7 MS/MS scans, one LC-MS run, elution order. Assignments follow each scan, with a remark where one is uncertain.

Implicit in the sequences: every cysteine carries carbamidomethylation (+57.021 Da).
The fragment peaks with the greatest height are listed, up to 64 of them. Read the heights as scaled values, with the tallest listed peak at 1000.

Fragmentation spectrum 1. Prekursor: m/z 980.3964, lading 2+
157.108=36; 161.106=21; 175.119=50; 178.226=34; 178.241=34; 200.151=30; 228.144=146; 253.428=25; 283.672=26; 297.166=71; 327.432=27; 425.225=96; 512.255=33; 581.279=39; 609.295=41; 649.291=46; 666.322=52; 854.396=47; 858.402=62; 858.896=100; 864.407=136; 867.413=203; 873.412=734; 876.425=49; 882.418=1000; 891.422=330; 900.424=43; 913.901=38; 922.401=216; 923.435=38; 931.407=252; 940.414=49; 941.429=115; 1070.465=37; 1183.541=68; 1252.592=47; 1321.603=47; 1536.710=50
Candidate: RAS[+79.9663]QSS[+79.9663]LESSTGPSYSR
P(correct): 85%
Other possibilities: RASQS[+79.9663]S[+79.9663]LESSTGPSYSR (5%)
Theoretical neutral mass: 1958.7772 Da
Precursor error: +0.5 ppm
Cleavages seen: 9 of 16
Identified fragments (first sequence):
- y1, 175.119
- y4, 512.255
- y5, 609.295
- y6, 666.322
- y8, 854.396
- y9, 941.429
- y10, 1070.465
- y11, 1183.541
- b2, 228.144
- y1-18, 157.108
- y6-17, 649.291
- y9-18, 923.435
- y12-98, 1252.592
- b3-98, 297.166
- b4-98, 425.225
- a2, 200.151
- precursor-98^2, 931.407

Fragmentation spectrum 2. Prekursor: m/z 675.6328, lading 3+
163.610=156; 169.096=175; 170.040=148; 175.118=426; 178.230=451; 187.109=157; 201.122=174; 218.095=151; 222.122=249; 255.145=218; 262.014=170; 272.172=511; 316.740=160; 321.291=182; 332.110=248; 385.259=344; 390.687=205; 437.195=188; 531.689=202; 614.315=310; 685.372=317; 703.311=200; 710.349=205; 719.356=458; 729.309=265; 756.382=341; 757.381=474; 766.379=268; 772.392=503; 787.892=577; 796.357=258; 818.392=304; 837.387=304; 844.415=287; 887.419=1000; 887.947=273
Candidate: [+42.0106]-ATDDKSS[+79.9663]PTLDSANDLPR
P(correct): 60%
Other possibilities: [+42.0106]-ATDDKS[+79.9663]SPTLDSANDLPR (20%); [+42.0106]-AT[+79.9663]DDKSSPTLDSANDLPR (5%)
Identified fragments (first sequence):
- y1, 175.118
- y2, 272.172
- y3, 385.259
- y5, 614.315
- y6, 685.372
- y7, 772.392
- y8, 887.419
- y2-17, 255.145
- b7-98, 729.309
- a2, 187.109
- int TDD, 332.110

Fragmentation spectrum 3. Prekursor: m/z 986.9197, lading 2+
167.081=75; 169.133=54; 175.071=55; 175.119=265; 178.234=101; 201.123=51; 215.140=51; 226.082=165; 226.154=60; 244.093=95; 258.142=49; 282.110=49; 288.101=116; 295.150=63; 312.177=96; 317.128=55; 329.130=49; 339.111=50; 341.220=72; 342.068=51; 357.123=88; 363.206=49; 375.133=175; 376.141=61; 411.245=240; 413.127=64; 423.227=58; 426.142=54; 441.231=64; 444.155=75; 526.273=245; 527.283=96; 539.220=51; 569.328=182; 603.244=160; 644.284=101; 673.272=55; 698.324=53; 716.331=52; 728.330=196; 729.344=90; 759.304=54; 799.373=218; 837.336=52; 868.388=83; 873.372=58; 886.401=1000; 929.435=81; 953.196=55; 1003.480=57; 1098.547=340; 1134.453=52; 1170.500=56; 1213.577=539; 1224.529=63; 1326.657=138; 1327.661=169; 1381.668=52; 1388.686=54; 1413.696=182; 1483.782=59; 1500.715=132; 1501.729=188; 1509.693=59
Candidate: SSS[+79.9663]MSSIDLVSASDDVHR
P(correct): 85%
Other possibilities: SS[+79.9663]SMSSIDLVSASDDVHR (10%); S[+79.9663]SSMSSIDLVSASDDVHR (5%)
Theoretical neutral mass: 1971.8245 Da
Precursor error: +0.2 ppm
Cleavages seen: 14 of 17
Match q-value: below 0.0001
Identified fragments (first sequence):
- y1, 175.119
- y2, 312.177
- y3, 411.245
- y4, 526.273
- y6, 728.330
- y7, 799.373
- y8, 886.401
- y10, 1098.547
- y11, 1213.577
- y12, 1326.657
- y13, 1413.696
- y14, 1500.715
- b2, 175.071
- b3, 342.068
- y2-17, 295.150
- y8-18, 868.388
- b3-98, 244.093
- b4-98, 375.133
- int SI, 201.123
- int VSA, 258.142
- y12 isotope, 1327.661
- y14 isotope, 1501.729

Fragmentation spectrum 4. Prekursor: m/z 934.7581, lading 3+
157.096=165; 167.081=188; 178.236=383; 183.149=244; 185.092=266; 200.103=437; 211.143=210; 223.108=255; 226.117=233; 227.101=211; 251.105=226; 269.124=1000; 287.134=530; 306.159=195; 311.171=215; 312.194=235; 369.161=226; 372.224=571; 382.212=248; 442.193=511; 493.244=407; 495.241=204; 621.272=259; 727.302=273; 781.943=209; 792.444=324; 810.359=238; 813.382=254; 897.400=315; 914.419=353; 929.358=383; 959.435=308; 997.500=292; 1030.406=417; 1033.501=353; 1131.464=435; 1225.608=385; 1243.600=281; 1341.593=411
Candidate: AQSLPSEQPMGTFSPLTTSDTSS[+79.9663]PQK
P(correct): 75%
Other possibilities: AQSLPSEQPMGTFSPLTTSDTS[+79.9663]SPQK (10%); AQSLPSEQPMGTFSPLTTSDT[+79.9663]SSPQK (10%)
Identified fragments (first sequence):
- y3, 372.224
- y6, 727.302
- y8, 929.358
- y9, 1030.406
- y10, 1131.464
- y12, 1341.593
- b2, 200.103
- b3, 287.134
- b3-18, 269.124
- b4-18, 382.212
- int PLT, 312.194
- int PSEQ, 442.193
- int PMGTFS, 621.272

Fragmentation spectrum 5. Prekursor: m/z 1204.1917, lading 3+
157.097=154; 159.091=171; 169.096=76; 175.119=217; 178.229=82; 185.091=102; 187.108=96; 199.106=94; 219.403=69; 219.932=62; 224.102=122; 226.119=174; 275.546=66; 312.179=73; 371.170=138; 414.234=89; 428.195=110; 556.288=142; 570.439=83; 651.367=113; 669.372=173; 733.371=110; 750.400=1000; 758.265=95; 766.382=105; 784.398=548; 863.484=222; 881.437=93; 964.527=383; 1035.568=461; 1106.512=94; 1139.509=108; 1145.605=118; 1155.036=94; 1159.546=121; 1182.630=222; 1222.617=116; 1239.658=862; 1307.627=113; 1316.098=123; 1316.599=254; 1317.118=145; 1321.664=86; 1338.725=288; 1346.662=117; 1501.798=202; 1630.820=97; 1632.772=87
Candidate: SPWGKLDPYDS[+79.9663]S[+79.9663]EDDKEYVGFATLPNQVHR
P(correct): 90%
Other possibilities: SPWGKLDPY[+79.9663]DS[+79.9663]SEDDKEYVGFATLPNQVHR (5%)
Theoretical neutral mass: 3609.5491 Da
Precursor error: +1.2 ppm
Cleavages seen: 18 of 29
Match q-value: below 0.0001
Identified fragments (first sequence):
- y1, 175.119
- y2, 312.179
- y6, 750.400
- y7, 863.484
- y8, 964.527
- y9, 1035.568
- y10, 1182.630
- y11, 1239.658
- y12, 1338.725
- y13, 1501.798
- y14, 1630.820
- b2, 185.091
- b3, 371.170
- b4, 428.195
- b5, 556.288
- b6, 669.372
- b7, 784.398
- b10, 1159.546
- y6-17, 733.371
- y11-17, 1222.617
- b6-18, 651.367
- b7-18, 766.382
- a2, 157.097
- int GKLD, 414.234
- imm(W), 159.091

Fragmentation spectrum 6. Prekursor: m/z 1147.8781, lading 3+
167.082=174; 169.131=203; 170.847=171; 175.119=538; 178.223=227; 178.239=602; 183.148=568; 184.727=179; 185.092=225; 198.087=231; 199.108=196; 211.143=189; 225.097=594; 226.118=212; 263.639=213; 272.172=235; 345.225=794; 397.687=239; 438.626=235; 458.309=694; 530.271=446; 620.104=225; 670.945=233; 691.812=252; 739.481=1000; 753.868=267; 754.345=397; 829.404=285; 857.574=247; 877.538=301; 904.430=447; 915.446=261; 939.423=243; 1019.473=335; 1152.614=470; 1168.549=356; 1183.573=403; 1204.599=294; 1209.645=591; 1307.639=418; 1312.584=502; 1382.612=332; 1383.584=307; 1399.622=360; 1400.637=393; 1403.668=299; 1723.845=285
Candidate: SHPSLSTTNQQMSPIIQSVGSTS[+79.9663]SS[+79.9663]PALLGIR
P(correct): 20%
Other possibilities: SHPSLSTTNQQMSPIIQSVGS[+79.9663]TSSS[+79.9663]PALLGIR (15%); SHPSLSTTNQQMSPIIQSVGST[+79.9663]SSS[+79.9663]PALLGIR (15%); SHPSLSTTNQQMSPIIQSVGSTSS[+79.9663]S[+79.9663]PALLGIR (15%)
Identified fragments (first sequence):
- y1, 175.119
- y3, 345.225
- y4, 458.309
- y7, 739.481
- b2, 225.097
- b12, 1312.584
- b13, 1399.622
- y13-98, 1307.639
- b13-17, 1382.612
- b13 isotope, 1400.637

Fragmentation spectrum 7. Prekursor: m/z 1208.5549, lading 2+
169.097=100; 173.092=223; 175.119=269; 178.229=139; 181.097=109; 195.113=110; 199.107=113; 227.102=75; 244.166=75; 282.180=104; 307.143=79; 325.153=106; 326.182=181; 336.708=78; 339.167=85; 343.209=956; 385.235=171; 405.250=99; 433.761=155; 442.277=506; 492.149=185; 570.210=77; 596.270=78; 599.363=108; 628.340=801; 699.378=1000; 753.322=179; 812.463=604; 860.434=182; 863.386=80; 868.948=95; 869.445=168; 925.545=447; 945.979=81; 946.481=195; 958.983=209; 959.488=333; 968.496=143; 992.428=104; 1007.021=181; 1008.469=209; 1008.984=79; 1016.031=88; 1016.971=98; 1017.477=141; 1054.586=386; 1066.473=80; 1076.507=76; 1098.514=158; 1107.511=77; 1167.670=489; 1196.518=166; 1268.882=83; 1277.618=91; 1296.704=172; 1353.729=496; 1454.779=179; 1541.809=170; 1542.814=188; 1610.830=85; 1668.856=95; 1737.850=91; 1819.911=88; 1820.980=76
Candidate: TALPT[+79.9663]SGS[+79.9663]STGELELLAGEVPAR
P(correct): 40%
Other possibilities: TALPTS[+79.9663]GS[+79.9663]STGELELLAGEVPAR (35%); TALPT[+79.9663]S[+79.9663]GSSTGELELLAGEVPAR (20%)
Identified fragments (first sequence):
- y1, 175.119
- y3, 343.209
- y4, 442.277
- y6, 628.340
- y7, 699.378
- y8, 812.463
- y9, 925.545
- y10, 1054.586
- y11, 1167.670
- y12, 1296.704
- y13, 1353.729
- y14, 1454.779
- y15, 1541.809
- b2, 173.092
- y3-17, 326.182
- y16-98, 1610.830
- y20-98^2, 1016.971
- int PA, 169.097
- int ALP, 282.180
- y20-98^2 isotope, 1017.477
- y15 isotope, 1542.814

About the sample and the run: In terms of species, the sample is from Mus musculus. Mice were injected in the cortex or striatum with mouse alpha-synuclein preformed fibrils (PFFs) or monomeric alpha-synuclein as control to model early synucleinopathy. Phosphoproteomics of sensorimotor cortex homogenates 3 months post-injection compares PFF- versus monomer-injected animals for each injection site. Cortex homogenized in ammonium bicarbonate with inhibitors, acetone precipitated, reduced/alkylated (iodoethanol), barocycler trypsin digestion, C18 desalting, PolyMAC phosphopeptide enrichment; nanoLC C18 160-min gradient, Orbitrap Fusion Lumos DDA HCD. Recorded for this sample: strain: C57; material: sensorimotor cortex homogenate; treatment: alpha-synuclein preformed fibrils; time: 3 months post-injection; extract: phosphopeptide enrichment (PolyMAC). Enzyme: trypsin. The mass spectrometer used was Orbitrap Fusion Lumos, with HCD as the fragmentation method.